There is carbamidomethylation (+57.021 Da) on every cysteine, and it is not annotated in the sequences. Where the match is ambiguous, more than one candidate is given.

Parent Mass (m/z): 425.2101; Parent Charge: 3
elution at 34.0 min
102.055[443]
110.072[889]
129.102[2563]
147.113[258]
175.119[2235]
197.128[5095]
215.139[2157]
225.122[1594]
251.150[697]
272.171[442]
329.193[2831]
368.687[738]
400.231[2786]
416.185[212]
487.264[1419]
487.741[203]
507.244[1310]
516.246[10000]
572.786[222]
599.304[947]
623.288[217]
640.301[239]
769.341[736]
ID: ELGSRDESAGPR
Reliability: 99%
PTMs: none
Elemental formula: C50H84N18O21
Monoisotopic mass: 1272.6058 Da
Error: +2.1 ppm
Protein's organism: Pseudomonas putida
Stretches of unproven order: S4-E7
What each peak is: a1 = 102.055; y1 = 175.119; a2 = 215.139; b2-H2O = 225.122; y2 = 272.171; y3 = 329.193; y4 = 400.231; GSRD internal = 416.185; y5 = 487.264; y9++ = 487.741; y10-H2O++ = 507.244; y10++ = 516.246; y11++ = 572.786; b6-H2O = 640.301; b7-H2O = 769.341

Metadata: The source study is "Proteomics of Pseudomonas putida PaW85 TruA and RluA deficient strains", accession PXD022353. The sample was sourced from Pseudomonas putida KT2440. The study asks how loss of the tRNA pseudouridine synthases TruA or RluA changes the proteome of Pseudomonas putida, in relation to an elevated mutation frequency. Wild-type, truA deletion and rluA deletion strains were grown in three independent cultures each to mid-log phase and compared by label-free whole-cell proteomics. Conditions of this sample: strain: PaW85 (KT2440 isogenic); material: whole cells; genotype: truA deletion; medium: M9 glucose + casamino acids; time: mid-log phase. The enzyme used for digestion was trypsin. Measured on LTQ Orbitrap XL.